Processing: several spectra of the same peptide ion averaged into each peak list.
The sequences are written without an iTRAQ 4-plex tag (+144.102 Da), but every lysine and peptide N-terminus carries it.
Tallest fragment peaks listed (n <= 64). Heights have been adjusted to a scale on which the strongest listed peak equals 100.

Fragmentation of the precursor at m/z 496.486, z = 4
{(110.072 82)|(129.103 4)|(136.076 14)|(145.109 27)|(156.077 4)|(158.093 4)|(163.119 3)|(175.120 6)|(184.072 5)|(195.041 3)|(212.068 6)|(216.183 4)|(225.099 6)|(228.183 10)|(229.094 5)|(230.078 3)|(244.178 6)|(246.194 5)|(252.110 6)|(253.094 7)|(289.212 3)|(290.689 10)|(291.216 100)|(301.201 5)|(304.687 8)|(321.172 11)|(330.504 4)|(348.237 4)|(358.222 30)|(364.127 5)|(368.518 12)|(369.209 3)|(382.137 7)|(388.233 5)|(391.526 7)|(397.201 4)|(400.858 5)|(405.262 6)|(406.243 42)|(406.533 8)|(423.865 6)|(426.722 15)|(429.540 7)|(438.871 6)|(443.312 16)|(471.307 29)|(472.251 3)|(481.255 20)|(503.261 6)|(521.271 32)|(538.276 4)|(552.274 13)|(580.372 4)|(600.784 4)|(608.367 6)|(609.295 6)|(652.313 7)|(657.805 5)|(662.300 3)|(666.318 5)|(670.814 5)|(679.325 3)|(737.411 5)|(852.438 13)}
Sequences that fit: {"VNIHEDHNNNMDDK": "99%"}
Mods: only the fixed ones | Calculated monoisotopic mass: 1981.9156 Da | Backbone bonds with an ion: 13 of 13 | Stretches of unproven order: none
Assigned peaks:
- y1, 291.216
- immonium H, 110.072
- y2, 406.243
- y3, 521.271
- b2, 358.222
- b3, 471.307
- cleaved tag, 145.109
- a3, 443.312
- b6++, 426.722
- b6, 852.438
- b8++, 552.274
- b8+++, 368.518
- b9+++, 406.533
- b4++, 304.687
- HED internal, 382.137
- y4, 652.313
- DH internal, 253.094
- HN internal, 252.110
- b4, 608.367
- DH-CO internal, 225.099
- b1, 244.178
- b9++, 609.295
- y3-H2O, 503.261
- HED-H2O internal, 364.127
- b10-NH3++, 657.805
- NN internal, 229.094
- b5, 737.411
- y2-H2O, 388.233
- b10++, 666.318
- a4, 580.372
- b7+++, 330.504
- a1, 216.183
- b9-NH3++, 600.784
- b5++, 369.209

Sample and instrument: The analysed material came from Plasmodium falciparum. Ion dissociation was performed by HCD.